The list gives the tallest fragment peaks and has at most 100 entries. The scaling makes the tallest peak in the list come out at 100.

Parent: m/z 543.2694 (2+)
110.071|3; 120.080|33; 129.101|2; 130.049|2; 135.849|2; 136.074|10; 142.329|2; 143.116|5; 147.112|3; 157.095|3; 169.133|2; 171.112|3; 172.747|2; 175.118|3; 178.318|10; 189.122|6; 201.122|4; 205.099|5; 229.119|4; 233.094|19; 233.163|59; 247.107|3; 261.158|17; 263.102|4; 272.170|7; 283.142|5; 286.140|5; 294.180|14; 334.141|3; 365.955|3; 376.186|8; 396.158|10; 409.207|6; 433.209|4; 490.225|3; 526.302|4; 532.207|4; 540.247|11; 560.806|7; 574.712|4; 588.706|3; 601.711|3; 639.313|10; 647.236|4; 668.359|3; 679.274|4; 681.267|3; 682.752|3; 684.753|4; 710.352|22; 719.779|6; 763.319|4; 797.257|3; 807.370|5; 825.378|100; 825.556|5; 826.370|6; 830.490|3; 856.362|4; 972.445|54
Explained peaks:
120.080	Imm-F
129.101	y1-H2O+
143.116	internal-AV-CO
147.112	y1+
171.112	internal-AV
233.163	a2+
261.158	b2+
263.102	internal-FD
286.140	internal-DAV
294.180	y2+
334.141	internal-FDA
376.186	b3+
409.207	y3+
433.209	internal-FDAV
540.247	y4+
639.313	y5+
710.352	y6+
807.370	y7-H2O+
825.378	y7+
972.445	y8+
Rank 1: IFDAVMN(deam)FK
Conf.: near certain, 99%
Not ruled out: none in contention
Modified residues: deamidation on N7 | Formula: C51H76N10O14S | Monoisotopic mass: 1084.5263 Da | Precursor mass error: -1.9 ppm | Bond coverage: 8 of 8 | Residues the ladder does not order: none

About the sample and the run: Species in the dataset: Yarrowia lipolytica and Rhodotorula toruloides. Conditions of this sample: strain: IFO0880; material: cells; method: label-free data-dependent acquisition, Orbitrap Fusion Lumos. Digested with trypsin. The method of fragmentation was HCD.